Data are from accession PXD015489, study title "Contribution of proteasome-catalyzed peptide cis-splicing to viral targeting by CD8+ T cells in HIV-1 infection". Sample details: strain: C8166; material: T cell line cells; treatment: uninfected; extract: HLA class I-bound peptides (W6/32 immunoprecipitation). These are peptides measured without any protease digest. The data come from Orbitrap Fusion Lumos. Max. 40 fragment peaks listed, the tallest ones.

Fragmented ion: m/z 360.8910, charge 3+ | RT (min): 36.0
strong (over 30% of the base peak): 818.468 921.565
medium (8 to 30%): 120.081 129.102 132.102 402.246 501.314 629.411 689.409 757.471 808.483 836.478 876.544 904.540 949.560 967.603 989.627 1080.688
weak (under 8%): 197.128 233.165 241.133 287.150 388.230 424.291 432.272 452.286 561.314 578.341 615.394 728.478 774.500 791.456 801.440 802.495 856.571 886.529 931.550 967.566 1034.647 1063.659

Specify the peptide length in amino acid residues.
8 residues long.

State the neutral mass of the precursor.
1079.651 Da, where the mass equals 3 times (m/z − 1.00728).

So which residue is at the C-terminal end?
Leucine or isoleucine, i.e. L/I.

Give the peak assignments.
| m/z | ion |
|---|---|
| 120.081 | imm(F) |
| 132.102 | y1 |
| 287.150 | b2-NH3 |
| 432.272 | b3 |
| 561.314 | b4 |
| 689.409 | b5 |
| 808.483 | a6 |
| 818.468 | b6-H2O |
| 836.478 | b6 |
| 921.565 | a7 |
| 931.550 | b7-H2O |
| 949.560 | b7 |

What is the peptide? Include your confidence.
1. FRKEKFLL (confidence 99%)